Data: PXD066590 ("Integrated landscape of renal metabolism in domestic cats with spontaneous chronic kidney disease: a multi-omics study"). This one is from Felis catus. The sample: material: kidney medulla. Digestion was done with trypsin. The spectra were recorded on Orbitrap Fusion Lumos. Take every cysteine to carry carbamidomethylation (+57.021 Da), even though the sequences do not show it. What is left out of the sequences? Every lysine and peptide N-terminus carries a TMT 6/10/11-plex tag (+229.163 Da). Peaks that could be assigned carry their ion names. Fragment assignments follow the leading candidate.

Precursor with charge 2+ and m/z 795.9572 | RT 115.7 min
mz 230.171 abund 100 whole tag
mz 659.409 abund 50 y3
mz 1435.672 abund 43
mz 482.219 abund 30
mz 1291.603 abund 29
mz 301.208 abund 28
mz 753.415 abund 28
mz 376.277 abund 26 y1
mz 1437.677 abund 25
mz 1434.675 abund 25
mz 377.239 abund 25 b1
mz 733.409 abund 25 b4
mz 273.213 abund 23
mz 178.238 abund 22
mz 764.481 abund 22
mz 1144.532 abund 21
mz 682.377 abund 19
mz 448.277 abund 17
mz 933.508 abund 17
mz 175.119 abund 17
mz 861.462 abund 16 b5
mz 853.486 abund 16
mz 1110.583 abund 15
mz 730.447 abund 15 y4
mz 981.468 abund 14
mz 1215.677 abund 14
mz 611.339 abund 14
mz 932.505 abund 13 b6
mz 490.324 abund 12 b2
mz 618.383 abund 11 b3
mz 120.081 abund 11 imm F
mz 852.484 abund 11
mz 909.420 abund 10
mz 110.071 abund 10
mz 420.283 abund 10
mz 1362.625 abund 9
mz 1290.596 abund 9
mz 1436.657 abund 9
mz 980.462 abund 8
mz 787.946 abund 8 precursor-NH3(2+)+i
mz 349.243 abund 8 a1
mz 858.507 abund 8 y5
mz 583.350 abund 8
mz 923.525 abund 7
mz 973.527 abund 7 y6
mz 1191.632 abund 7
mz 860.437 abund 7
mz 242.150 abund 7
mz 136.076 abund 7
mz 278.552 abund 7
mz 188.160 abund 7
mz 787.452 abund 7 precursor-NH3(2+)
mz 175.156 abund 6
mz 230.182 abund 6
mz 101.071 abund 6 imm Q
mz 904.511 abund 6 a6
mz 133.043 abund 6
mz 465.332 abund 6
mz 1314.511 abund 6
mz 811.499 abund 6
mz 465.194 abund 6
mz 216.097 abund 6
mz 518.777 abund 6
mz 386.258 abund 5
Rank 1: FLQDQAPWK
Probability correct: 99%
Close rivals: none in contention
PTMs: only the fixed ones; Formula: C70[13C]8H117N15[15N]2O18; Theoretical neutral mass: 1589.8972 Da; Precursor error: +1.7 ppm; Intensity explained: 36%; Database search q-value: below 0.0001; Species: Felis catus; Residues whose order the peaks leave open: P7-W8
Another precursor seems to contribute: AFYAAVAADCFR, charge 2, m/z 795.90; its peaks: y1 175.119, b2 448.277, y3 482.219, b3 611.339, b4 682.377, b5 753.415, b6 852.484, b7 923.525, y9 980.462, y11 1290.596